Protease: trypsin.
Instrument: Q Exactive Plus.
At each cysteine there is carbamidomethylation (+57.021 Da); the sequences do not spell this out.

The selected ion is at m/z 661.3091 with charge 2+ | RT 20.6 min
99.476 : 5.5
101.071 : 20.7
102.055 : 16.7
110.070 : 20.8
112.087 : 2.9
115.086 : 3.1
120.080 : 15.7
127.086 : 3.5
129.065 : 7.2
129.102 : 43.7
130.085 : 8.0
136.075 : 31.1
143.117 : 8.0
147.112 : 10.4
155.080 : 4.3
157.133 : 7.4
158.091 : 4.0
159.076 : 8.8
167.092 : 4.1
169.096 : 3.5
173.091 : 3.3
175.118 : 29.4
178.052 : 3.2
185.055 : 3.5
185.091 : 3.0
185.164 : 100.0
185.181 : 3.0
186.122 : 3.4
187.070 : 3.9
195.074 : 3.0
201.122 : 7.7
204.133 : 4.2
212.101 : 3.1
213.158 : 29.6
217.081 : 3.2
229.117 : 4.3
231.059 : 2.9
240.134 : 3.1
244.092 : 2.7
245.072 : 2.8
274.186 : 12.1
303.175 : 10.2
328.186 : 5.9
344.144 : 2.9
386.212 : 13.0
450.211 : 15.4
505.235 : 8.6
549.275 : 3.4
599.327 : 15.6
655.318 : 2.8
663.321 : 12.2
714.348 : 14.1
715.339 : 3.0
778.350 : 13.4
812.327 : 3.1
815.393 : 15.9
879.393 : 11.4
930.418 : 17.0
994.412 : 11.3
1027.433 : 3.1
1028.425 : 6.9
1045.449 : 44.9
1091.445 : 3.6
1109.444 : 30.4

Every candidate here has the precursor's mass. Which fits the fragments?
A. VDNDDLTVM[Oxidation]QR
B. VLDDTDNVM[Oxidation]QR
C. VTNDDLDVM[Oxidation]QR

It is B, VLDDTDNVM[Oxidation]QR.

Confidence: 99%
Ion assignments:
101.071,imm(Q)
112.087,imm(R-NH3)
158.091,y1-NH3+
175.118,y1+
185.164,a2+
213.158,b2+
303.175,y2+
328.186,b3+
344.144,int(LDD)
386.212,y3-CH4SO+
450.211,y3+
549.275,y4+
663.321,y5+
714.348,y6-CH4SO+
778.350,y6+
815.393,y7-CH4SO+
879.393,y7+
930.418,y8-CH4SO+
994.412,y8+
1045.449,y9-CH4SO+
1091.445,y9-H2O+
1109.444,y9+